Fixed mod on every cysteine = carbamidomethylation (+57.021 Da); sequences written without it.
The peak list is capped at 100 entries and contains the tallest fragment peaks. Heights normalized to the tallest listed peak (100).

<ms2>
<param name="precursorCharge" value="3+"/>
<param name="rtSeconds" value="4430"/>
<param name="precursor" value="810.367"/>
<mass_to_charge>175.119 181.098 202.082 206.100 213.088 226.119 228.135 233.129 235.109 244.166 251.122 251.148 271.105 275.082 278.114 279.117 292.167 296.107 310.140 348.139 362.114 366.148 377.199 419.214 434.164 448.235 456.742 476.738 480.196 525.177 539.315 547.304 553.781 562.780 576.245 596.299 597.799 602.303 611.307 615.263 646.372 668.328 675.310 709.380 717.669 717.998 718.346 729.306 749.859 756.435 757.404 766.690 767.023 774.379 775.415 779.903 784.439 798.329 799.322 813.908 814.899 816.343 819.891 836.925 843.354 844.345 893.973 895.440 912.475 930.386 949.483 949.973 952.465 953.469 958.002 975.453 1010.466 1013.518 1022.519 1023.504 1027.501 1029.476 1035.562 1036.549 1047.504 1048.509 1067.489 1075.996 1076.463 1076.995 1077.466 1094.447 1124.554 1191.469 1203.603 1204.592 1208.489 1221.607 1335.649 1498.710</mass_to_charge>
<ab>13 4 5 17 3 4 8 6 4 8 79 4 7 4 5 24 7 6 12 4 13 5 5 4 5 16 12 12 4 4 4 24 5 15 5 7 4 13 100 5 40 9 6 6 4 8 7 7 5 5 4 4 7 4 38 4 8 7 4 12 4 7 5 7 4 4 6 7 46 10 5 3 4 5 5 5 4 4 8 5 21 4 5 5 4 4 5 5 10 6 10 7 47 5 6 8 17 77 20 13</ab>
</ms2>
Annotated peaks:
* 611.307 = y11++
* 251.122 = a2
* 1221.607 = y11
* 1124.554 = y10
* 912.475 = y8
* 646.372 = y6
* 775.415 = y7
* 547.304 = y5
* 279.117 = b2
* 1027.501 = y9
* 1335.649 = y12
* 1208.489 = b9
* 448.235 = y4
* 562.780 = y10++
* 602.303 = y11-H2O++
* 362.114 = internal-SNC
* 175.119 = y1
* 1498.710 = y13
* 813.908 = y14++
* 310.140 = internal-PPD
* 456.742 = y8++
* 668.328 = y12++
* 717.998 = y18+++ 13C
* 895.440 = y15++
* 292.167 = internal-YK
* 767.023 = y19+++ 13C
* 1094.447 = b8
* 1203.603 = y11-H2O
* 675.310 = internal-PPDHEV
* 202.082 = internal-SN
* 1067.489 = y18-NH3++
* 1075.996 = y18++
* 366.148 = b3
* 615.263 = internal-CYKY
* 749.859 = y13++
* 975.453 = y16++
* 377.199 = y3
* 576.245 = internal-PPDHE
* 1191.469 = b9-NH3
* 553.781 = y10-H2O++
* 278.114 = internal-YN
* 717.669 = y18+++
* 275.082 = internal-NC
* 766.690 = y19+++
* 757.404 = y7-H2O
* 525.177 = internal-SNCY
* 235.109 = internal-FS
* 348.139 = b3-H2O
* 480.196 = b4
* 1010.466 = y9-NH3
* 213.088 = internal-PD
Peptide candidates: {"MFSNCYKYNPPDHEVVAMAR": 0.99}
Modified residues: only the fixed ones | Intensity explained: 74% | Cleavages seen: 18 of 19 | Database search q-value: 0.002 | Precursor neutral mass: 2428.079 Da | Residues the ladder does not order: M18-A19

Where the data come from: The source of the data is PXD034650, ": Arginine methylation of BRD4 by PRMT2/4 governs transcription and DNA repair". Species of origin: Homo sapiens. Sample details: strain: HEK293T; material: Myc-BRD4 immunoprecipitate gel band; genotype: overexpression of Myc-BRD4. Digestion of the proteins employed trypsin. Data were collected with HCD fragmentation on Orbitrap Fusion Lumos.